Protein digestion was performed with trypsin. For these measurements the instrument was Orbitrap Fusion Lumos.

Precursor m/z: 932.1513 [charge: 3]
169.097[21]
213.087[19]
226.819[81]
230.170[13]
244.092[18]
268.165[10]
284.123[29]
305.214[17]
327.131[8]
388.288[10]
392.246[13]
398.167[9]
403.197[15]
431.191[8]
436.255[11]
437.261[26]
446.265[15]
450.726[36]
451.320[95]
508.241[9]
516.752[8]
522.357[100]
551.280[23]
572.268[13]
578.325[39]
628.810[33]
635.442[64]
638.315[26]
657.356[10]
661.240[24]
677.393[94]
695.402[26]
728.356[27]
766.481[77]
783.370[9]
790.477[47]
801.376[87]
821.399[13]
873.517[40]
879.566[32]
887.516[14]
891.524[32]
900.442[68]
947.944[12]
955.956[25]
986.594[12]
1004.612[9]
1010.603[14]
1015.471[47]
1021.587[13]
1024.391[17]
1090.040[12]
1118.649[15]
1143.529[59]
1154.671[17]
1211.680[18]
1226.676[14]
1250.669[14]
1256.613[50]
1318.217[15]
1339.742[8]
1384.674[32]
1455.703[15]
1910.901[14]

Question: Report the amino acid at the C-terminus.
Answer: Lysine, symbol K.

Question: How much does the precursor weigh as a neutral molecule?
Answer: 2793.432 Da, the result of (m/z minus 1.00728) times 3.

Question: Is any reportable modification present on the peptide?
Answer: Yes - a TMTpro tag on the N-terminus and a TMTpro tag on K20.

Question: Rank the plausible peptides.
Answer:
#1 (tmtpro)-MDSYVDQLQAQGGSMIMLAK(tmtpro) | 99%

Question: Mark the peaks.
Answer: 451.320: y1+, 522.357: y2+, 635.442: y3+, 766.481: y4+, 879.566: y5+, 1010.603: y6+, 1211.680: y9+, 1339.742: y10+, 436.255: b1+, 551.280: b2+, 638.315: b3+, 801.376: b4+, 900.442: b5+, 1015.471: b6+, 1143.529: b7+, 1256.613: b8+, 1384.674: b9+, 1455.703: b10+, 783.370: b4-H2O+, 244.092: internal DQ, 305.214: intact tag

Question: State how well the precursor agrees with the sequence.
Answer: Referenced to the computed m/z of 932.1526, the error is -1.4 ppm.